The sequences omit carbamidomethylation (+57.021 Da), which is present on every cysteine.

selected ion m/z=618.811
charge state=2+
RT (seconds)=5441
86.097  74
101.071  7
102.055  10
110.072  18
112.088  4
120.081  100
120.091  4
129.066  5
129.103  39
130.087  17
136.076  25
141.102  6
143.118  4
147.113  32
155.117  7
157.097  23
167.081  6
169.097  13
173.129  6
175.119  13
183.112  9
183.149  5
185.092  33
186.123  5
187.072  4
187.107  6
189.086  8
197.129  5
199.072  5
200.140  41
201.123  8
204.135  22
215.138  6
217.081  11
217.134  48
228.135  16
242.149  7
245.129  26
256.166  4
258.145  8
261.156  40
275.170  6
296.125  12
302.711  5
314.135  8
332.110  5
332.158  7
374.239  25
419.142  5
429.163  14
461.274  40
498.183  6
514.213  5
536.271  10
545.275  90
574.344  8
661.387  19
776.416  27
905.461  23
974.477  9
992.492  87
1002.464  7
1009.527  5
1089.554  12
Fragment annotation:
147.11,y1 +K
204.14,y2 +G
261.16,y3 +G
374.24,y4 +L
461.27,y5 +S
661.39,y7 +SI
776.42,y8 +D
905.46,y9 +E
992.49,y10 +S
1089.55,y11 +P
545.28,y11++
245.13,b2 +FP
332.16,b3 +S
129.10,y1-H2O
130.09,y1-NH3
186.12,y2-H2O
187.11,y2-NH3
974.48,y10-H2O
536.27,y11-H2O++
217.13,a2
157.10,int. PS-CO
167.08,int. PS-H2O
173.13,int. SI-CO
183.11,int. SI-H2O
185.09,int. PS
189.09,int. SE-CO
199.07,int. SE-H2O
201.12,int. SI
217.08,int. SE
228.14,int. LGG
258.15,int. SLG
296.13,int. PSE-H2O
314.14,int. PSE
332.11,int. SED
419.14,int. SEDS
429.16,int. PSED
86.10,imm(L/I)
102.06,imm(E)
120.08,imm(F)
Interpretation: FPSEDSISLGGK [99%]
Monoisotopic mass: 1235.6034 Da
Explained intensity: 81%
Backbone bonds with an ion: 10 of 11
Protein match: Kinesin heavy chain (unc-116, P34540)
Species: Caenorhabditis elegans
Precursor neutral mass: 1235.607 Da
Residues the ladder does not order: S6-I7

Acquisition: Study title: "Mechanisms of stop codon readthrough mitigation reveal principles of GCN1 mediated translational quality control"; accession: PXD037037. Organisms in this study: Caenorhabditis elegans and Homo sapiens. Digest: trypsin. MS/MS on Q Exactive HF, fragmentation by HCD.